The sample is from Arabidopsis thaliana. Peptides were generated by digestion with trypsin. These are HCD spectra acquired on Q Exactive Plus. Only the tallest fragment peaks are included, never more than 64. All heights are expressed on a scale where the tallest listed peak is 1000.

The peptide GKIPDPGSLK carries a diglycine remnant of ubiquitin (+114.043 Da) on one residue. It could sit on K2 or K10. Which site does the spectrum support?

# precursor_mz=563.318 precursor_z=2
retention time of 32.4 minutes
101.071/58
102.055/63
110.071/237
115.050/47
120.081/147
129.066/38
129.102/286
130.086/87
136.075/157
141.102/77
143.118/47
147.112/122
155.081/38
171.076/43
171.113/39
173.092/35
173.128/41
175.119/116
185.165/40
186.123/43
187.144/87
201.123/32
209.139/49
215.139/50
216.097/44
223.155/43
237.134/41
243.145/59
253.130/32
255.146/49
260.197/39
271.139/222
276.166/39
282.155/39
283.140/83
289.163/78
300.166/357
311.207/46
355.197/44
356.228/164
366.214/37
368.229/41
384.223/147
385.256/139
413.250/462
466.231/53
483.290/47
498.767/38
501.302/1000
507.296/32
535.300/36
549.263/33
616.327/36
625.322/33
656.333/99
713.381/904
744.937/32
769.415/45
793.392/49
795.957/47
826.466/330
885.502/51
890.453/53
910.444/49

The location is K2: GK(gg)IPDPGSLK. The site that agrees with b3 at 413.250, y5 at 501.302 and y7 at 713.381 is K2 and not K10.

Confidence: near certain, 99%
Annotation: 129.102: y1-H2O, 130.086: y1-NH3, 147.112: y1, 155.081: PG internal, 173.128: SL-CO internal, 201.123: SL internal, 260.197: y2, 282.155: b2-H2O, 283.140: b2-NH3, 300.166: b2, 355.197: PGSL internal, 356.228: K(gg)I internal, 385.256: a3, 413.250: b3, 483.290: y5-H2O, 501.302: y5, 616.327: y6, 713.381: y7, 826.466: y8